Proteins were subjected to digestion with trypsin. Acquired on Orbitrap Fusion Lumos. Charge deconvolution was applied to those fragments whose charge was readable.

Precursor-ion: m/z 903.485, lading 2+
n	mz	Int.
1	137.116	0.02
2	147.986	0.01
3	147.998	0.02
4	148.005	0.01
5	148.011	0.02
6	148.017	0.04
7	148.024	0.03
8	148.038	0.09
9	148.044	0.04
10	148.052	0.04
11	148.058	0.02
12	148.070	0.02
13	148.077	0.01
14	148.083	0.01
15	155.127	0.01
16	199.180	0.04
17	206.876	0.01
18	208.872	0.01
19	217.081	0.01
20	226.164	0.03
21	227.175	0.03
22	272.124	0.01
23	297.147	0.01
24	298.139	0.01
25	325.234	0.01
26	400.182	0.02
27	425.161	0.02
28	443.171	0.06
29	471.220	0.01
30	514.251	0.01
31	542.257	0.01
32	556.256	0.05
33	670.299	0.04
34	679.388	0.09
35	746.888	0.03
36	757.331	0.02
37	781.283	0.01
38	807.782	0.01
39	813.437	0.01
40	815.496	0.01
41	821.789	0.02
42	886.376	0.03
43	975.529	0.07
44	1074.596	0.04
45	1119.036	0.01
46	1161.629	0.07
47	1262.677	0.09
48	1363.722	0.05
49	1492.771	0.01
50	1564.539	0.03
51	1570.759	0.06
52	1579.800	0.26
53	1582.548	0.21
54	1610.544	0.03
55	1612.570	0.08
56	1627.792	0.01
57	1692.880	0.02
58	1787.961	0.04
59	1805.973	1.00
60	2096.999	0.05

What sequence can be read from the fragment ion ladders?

Precursor at m/z 903.485 and 2+, hence neutral mass 1804.955 Da.

The y series goes from the C-terminus, and its starting value is water plus a proton (19.018):
y1 155.127: +136.109 = K(+8.01)
y2 226.164: +71.037 = A
y3 325.234: +99.070 = V
y? 679.388: +354.154 = residues left unassigned
y? 815.496: +136.108 = K(+8.01)
y? 975.529: +160.033 = C(+57.02)
y? 1074.596: +99.067 = V
y? 1161.629: +87.033 = S
y? 1262.677: +101.048 = T
y? 1363.722: +101.045 = T
y? 1492.771: +129.049 = E
y? 1579.800: +87.029 = S
y? 1692.880: +113.080 = L/I
Between the last y ion and the whole peptide (MH+): 113.08 = L/I

The steps fix LLSETTSVC[Carbamidomethyl]K[Label:13C(6)15N(2)][354.154]VAK[Label:13C(6)15N(2)], where a mass stands for residues that they leave open. L = Leu or Ile.

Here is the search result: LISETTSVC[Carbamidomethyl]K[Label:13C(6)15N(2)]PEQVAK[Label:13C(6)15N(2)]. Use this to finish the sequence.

Gap 354.154 -> PEQ (354.154)
Total: 1804.958 Da calculated, 1804.955 Da from the precursor.

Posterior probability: 99%
Explained peaks:
  137.116 y1-18
  155.127 y1
  199.180 a2
  226.164 y2
  227.175 b2
  325.234 y3
  679.388 y6
  746.888 y13^2
  813.437 b8-18
  815.496 y7
  975.529 y8
  1074.596 y9
  1161.629 y10
  1262.677 y11
  1363.722 y12
  1492.771 y13
  1579.800 y14
  1692.880 y15
  1805.973 precursor